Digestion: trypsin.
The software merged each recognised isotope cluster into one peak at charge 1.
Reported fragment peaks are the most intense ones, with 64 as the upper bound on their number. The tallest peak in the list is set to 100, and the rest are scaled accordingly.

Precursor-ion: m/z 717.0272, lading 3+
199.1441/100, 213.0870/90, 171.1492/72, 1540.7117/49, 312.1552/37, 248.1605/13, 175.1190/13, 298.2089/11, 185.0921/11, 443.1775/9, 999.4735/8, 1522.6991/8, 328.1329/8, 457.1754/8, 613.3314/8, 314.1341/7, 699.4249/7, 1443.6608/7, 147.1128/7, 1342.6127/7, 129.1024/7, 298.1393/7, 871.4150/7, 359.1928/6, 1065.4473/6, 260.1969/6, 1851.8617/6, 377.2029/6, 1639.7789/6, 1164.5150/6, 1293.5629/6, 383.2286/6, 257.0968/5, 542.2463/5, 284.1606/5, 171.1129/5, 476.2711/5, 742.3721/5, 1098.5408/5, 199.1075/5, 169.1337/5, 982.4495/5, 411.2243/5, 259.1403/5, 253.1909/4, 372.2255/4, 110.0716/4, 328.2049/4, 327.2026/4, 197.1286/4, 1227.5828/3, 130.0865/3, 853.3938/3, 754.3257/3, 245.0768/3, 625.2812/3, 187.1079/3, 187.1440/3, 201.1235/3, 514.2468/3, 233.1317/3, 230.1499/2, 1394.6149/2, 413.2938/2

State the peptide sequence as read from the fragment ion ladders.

Precursor (3+) at m/z 717.0272: neutral mass 2148.060 Da.

Start at 19.018 (water plus a proton) and follow the y series from the C-terminus:
y1 147.1128: +128.0950 = K
y2 248.1605: +101.0477 = T
y3 377.2029: +129.0424 = E
y4 476.2711: +99.0682 = V
y5 613.3314: +137.0603 = H
y6 742.3721: +129.0407 = E
y7 871.4150: +129.0429 = E
y8 999.4735: +128.0585 = Q
y9 1098.5408: +99.0673 = V
y10 1227.5828: +129.0420 = E
y11 1342.6127: +115.0299 = D
y12 1443.6608: +101.0481 = T
y13 1540.7117: +97.0509 = P
y14 1639.7789: +99.0672 = V
y16 1851.8617: +212.0828 = a gap that fits D + P (order open)
Whole peptide (MH+) minus the last y ion: 297.21 = an open gap

With a proton (1.007) as the starting point, the b ladder from the N-terminus reads:
b2 199.1441: +198.1368 = tentatively V + V
b3 298.2089: +99.0648 = V

Putting the steps together: [gap 198.1368]V[gap 212.0828]VPTDEVQEEHVETK. This is not a full sequence.

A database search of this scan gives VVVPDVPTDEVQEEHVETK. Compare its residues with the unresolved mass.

198.1368 Da is VV, whose residues add up to 198.137.
212.0828 Da is PD, whose residues add up to 212.080.
Peptide mass: 2148.059 Da (calculated).

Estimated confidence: confident, 99%
What each peak is: imm. H 110.0716 | y1-H2O 129.1024 | y1-NH3 130.0865 | y1 147.1128 | internal VP-CO 169.1337 | internal PT-CO 171.1129 | a2 171.1492 | internal PD-CO 185.0921 | internal VP 197.1286 | internal PT 199.1075 | b2 199.1441 | internal PD 213.0870 | y2-H2O 230.1499 | internal DE 245.0768 | y2 248.1605 | b3 298.2089 | internal VPD 312.1552 | internal PTD 314.1341 | y3-H2O 359.1928 | y3 377.2029 | internal VVPD 411.2243 | internal PTDE 443.1775 | y4 476.2711 | internal PTDEV 542.2463 | y5 613.3314 | internal PDVPTD 625.2812 | y6 742.3721 | y7 871.4150 | y8-NH3 982.4495 | y8 999.4735 | y9 1098.5408 | y10 1227.5828 | y11 1342.6127 | y12 1443.6608 | y13-H2O 1522.6991 | y13 1540.7117 | y14 1639.7789 | y16 1851.8617